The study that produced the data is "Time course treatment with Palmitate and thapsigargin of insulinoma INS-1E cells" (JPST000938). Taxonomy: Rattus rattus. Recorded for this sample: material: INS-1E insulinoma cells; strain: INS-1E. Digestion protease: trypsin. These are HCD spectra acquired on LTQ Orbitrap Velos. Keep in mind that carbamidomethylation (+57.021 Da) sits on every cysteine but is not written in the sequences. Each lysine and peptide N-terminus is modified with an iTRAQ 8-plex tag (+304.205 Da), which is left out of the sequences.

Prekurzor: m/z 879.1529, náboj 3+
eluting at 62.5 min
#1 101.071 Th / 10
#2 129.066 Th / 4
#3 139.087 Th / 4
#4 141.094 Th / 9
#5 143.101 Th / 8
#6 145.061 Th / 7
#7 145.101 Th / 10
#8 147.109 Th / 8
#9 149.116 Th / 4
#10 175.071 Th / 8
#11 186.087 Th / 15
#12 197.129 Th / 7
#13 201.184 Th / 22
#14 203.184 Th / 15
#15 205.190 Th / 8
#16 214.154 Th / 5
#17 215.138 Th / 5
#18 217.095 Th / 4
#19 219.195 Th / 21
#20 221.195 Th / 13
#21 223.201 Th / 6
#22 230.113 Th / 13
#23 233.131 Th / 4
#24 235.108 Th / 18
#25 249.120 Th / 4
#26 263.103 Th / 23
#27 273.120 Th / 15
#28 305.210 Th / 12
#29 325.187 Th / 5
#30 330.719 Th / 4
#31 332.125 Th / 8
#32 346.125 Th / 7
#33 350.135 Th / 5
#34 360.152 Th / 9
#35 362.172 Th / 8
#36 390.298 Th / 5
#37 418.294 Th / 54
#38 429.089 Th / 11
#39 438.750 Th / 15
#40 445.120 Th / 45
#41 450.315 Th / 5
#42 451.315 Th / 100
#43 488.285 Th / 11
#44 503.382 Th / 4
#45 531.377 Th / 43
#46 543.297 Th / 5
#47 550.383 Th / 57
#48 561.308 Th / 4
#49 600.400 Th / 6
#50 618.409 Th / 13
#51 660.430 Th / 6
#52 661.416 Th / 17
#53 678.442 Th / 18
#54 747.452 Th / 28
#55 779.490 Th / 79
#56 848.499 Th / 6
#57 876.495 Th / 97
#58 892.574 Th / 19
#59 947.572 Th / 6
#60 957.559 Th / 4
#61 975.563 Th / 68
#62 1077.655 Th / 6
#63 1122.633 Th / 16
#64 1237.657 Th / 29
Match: LLSEEVFDFSSGQITQVK
Match confidence: confident
Mods: only the fixed ones; Calculated monoisotopic mass: 2634.4366 Da; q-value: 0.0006
Explained peaks:
imm. Q 101.071
internal SG 145.061
internal SS 175.071
internal GQ 186.087
internal IT-18 197.129
internal IT 215.138
internal FS-18 217.095
internal TQ 230.113
internal FS 235.108
internal FD 263.103
internal SGQ 273.120
cleaved tag 305.210
internal DFS-18 332.125
internal SEE 346.125
internal DFS 350.135
internal SSGQ 360.152
internal VFD 362.172
a1 390.298
b1 418.294
y1 451.315
a2 503.382
b2 531.377
y2 550.383
b3-18 600.400
b3 618.409
y3-18 660.430
y3-17 661.416
y3 678.442
b4 747.452
y4 779.490
a5 848.499
b5 876.495
y5 892.574
a6 947.572
b6-18 957.559
b6 975.563
y7 1077.655
b7 1122.633
b8 1237.657